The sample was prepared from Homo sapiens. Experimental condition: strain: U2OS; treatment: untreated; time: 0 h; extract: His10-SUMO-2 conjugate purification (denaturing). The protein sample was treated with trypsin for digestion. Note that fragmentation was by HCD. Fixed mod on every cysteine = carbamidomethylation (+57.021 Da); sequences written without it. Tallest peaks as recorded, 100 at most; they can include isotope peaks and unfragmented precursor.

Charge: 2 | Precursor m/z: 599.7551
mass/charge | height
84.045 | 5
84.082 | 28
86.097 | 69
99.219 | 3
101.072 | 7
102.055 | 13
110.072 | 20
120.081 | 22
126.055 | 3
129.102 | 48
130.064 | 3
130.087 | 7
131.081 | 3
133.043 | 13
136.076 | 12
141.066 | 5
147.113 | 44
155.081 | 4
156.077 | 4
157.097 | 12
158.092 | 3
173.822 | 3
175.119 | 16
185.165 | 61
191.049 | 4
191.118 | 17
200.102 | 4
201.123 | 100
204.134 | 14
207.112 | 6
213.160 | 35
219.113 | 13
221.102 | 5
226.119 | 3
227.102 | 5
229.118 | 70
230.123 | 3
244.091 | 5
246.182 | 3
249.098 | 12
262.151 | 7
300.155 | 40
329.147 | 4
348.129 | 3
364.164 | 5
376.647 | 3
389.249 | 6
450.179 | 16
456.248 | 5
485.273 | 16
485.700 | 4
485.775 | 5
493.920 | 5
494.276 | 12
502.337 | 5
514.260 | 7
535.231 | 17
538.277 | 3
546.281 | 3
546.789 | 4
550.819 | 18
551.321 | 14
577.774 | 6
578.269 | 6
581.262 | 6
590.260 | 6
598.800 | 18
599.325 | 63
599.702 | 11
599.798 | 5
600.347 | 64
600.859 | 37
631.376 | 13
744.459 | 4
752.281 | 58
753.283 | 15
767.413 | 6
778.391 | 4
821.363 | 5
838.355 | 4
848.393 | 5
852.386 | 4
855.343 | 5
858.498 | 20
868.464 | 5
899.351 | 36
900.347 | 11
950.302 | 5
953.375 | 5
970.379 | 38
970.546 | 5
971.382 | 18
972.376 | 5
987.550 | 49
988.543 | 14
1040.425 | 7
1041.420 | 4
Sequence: DIAFGCGNCGK
Reliability: 0.99
Not ruled out: n/a
Molecular formula: C48H75N15O17S2; Monoisotopic mass: 1197.4907 Da; Precursor error: +4.1 ppm; Intensity explained: 48%; Backbone bonds with an ion: 7 of 10; Protein: Zinc finger protein 84 (ZNF84, P51523); Position in protein: 232-242; Organism: Homo sapiens; Observed mass: 1197.496 Da
Fragment assignments:
| m/z | ion |
|---|---|
| 84.082 | imm(K-NH3) |
| 86.097 | imm(L/I) |
| 120.081 | imm(F) |
| 129.102 | y1-H2O |
| 130.087 | y1-NH3 |
| 133.043 | imm(C(cam)) |
| 147.113 | y1 |
| 191.118 | int AF-CO |
| 201.123 | a2 |
| 204.134 | y2 |
| 219.113 | int AF |
| 229.118 | b2 |
| 230.123 | b2 isotope |
| 300.155 | b3 |
| 364.164 | y3 |
| 376.647 | y7++ |
| 450.179 | y8++ |
| 485.700 | y9++ |
| 535.231 | y5 |
| 752.281 | y7 |
| 753.283 | y7 isotope |
| 899.351 | y8 |
| 900.347 | y8 isotope |
| 970.379 | y9 |
| 971.382 | y9 isotope |